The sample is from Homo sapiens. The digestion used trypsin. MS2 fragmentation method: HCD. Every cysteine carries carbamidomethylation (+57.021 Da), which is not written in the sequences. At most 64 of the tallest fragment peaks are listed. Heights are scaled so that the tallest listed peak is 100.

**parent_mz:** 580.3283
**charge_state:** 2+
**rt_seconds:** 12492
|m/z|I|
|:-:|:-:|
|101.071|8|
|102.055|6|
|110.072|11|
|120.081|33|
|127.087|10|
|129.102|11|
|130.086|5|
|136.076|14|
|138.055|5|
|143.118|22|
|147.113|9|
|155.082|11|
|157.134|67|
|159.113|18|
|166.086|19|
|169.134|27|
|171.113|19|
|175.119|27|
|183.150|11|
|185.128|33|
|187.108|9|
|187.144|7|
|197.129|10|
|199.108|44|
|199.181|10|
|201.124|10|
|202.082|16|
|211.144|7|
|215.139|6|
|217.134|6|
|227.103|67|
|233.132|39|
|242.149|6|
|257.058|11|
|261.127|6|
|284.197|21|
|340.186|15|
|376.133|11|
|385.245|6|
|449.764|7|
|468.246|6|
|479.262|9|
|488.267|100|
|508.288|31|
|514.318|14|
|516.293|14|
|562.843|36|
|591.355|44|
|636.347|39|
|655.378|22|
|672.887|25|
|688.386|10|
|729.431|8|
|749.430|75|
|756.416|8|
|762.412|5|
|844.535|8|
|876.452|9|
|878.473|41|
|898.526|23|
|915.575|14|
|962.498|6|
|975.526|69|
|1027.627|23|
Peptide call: AIPQ(deam)LQGYLR
Confidence: 0.99
Mods: deamidation on Q4
Precursor mass error: +2.0 ppm
Backbone bonds with an ion: 6 of 9
Taxon: Homo sapiens
Neutral mass: 1158.642 Da
Order not shown by the fragments: A1-I2, G7-L9
Fragment assignments: 101.071 imm Q | 136.076 imm Y | 157.134 a2 | 175.119 y1 | 185.128 b2 | 340.186 internal-IPQ(deam) | 468.246 internal-PQ(deam)LQ | 488.267 y8^2 | 508.288 y4 | 636.347 y5 | 749.430 y6 | 878.473 y7 | 975.526 y8